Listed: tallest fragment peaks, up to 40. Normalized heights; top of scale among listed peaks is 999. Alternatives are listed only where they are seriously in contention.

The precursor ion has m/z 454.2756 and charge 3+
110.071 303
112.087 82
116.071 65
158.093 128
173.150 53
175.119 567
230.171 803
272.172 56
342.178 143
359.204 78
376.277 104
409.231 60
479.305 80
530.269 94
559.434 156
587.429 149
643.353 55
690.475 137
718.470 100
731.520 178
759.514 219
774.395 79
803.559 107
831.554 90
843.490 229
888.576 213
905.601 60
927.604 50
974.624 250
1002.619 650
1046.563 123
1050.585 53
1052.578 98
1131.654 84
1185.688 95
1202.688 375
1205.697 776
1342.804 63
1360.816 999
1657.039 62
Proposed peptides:
#1 (+229.16)-K(+229.16)MLGNPSR (prob. 0.99)
PTMs: a TMT 6/10/11-plex tag on the N-terminus and a TMT 6/10/11-plex tag on K1; Formula: C53[13C]8H107N15[15N]2O15S; Calculated mass: 1359.8062 Da; Protein: Peptidyl-prolyl cis-trans isomerase FKBP8 (FKBP8, Q14318); Observed mass: 1359.805 Da
Identified fragments: 175.119 is y1+ +R | 359.204 is y3+ +PS | 530.269 is y5+ +GN | 643.353 is y6+ +L | 774.395 is y7+ +M | 587.429 is b1+ +(+229.16)-K(+229.16) | 718.470 is b2+ +M | 831.554 is b3+ +L | 888.576 is b4+ +G | 1002.619 is b5+ +N | 158.093 is y1-NH3+ | 342.178 is y3-NH3+ | 559.434 is a1+ | 690.475 is a2+ | 803.559 is a3+ | 974.624 is a5+ | 1360.816 is p+ | 112.087 is imm(R-NH3) | 230.171 is cleaved tag

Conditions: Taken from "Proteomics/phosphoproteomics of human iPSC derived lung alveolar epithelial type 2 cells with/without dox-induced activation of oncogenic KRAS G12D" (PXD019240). Organism(s): Homo sapiens. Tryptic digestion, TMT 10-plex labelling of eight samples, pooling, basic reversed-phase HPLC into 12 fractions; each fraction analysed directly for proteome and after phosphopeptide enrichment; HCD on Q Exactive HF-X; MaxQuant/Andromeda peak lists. Recorded for this sample: strain: iPSC line with NKX2-1 GFP and SFTPC tdTomato reporters; material: iPSC-derived alveolar epithelial type 2 cells; genotype: doxycycline-inducible KRAS G12D in AAVS1; extract: whole proteome; tmt mix: doxycycline vs vehicle. Digestion: trypsin. The experiment used Q Exactive HF-X as its mass spectrometer. Fragment peaks have been charge-reduced to 1+ wherever their charge could be determined.